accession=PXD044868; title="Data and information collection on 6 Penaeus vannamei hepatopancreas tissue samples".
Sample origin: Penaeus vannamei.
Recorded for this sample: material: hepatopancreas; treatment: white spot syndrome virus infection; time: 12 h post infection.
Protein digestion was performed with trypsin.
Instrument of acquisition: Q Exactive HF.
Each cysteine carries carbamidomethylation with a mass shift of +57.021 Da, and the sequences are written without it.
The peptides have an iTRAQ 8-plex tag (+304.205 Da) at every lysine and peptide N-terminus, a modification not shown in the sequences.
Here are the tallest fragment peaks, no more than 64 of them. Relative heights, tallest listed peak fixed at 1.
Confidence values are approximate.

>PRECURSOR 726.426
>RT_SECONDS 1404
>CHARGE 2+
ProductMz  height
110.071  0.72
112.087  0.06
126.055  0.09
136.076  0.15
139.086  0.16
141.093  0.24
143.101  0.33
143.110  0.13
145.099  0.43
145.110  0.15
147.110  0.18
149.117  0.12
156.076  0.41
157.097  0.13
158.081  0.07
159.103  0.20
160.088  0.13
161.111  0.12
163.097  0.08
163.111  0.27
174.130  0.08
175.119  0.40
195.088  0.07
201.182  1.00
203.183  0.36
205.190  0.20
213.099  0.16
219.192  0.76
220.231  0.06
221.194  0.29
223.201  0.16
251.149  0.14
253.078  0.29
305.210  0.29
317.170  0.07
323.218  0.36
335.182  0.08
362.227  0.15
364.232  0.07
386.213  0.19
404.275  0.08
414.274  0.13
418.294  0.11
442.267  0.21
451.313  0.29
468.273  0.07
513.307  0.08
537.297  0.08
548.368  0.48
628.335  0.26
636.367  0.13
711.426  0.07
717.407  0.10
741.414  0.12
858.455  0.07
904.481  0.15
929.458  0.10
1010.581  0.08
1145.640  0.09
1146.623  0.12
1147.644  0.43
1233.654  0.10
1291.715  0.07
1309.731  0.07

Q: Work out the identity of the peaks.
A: 451.313: y1 +K, 548.368: y2 +P, 711.426: y3 +Y, 1010.581: y6 +ADI, 442.267: b1 +H, 513.307: b2 +A, 628.335: b3 +D, 741.414: b4 +I, 904.481: b5 +Y, 414.274: a1, 717.407: p-H2O²⁺, 110.071: imm. H, 136.076: imm. Y, 305.210: intact tag

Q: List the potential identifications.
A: HADIYPK
Posterior probability: 98%

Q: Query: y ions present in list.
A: y1, y2, y3 and y6.

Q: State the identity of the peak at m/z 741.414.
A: The peak at m/z 741.414 is the ion b4, which here means the first 4 residues (HADI), charge 1+.

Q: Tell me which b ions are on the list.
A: b1, b2, b3, b4 and b5.